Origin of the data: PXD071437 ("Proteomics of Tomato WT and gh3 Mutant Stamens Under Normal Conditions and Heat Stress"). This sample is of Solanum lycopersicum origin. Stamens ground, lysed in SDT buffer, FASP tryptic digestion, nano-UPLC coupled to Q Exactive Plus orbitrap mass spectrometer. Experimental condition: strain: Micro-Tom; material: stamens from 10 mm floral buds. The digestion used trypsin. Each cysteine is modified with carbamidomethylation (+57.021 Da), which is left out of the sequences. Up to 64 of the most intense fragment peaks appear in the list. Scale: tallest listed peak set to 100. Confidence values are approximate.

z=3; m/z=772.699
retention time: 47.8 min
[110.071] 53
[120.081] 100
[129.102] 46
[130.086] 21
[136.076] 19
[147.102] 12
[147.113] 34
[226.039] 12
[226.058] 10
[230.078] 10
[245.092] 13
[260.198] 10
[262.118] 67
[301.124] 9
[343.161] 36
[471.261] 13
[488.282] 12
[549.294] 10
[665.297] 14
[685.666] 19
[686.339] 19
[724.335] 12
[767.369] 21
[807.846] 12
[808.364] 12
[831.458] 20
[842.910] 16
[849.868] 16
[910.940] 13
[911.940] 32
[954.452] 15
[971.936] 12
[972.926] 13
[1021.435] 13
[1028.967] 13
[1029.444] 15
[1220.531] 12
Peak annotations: 147.113 = y1 +K, 260.198 = y2 +L, 488.282 = y4 +NN, 831.458 = y7 +ETL, 910.940 = y15++, 954.452 = y16++ +S, 685.666 = y17+++ +F, 262.118 = b2 +FN, 1220.531 = b10, 807.846 = b13++ +HQE, 971.936 = b16++ +TLN, 1028.967 = b17++ +N, 129.102 = y1-H2O, 130.086 = y1-NH3, 471.261 = y4-NH3, 686.339 = y11-NH3++, 245.092 = b2-NH3, 110.071 = imm. H, 120.081 = imm. F, 136.076 = imm. Y
Putative peptide: FNFSHGTHEYHQETLNNLK (prob. 0.99)
Matched intensity: 66%
Backbone bonds with an ion: 10 of 18
Organism: Solanum lycopersicum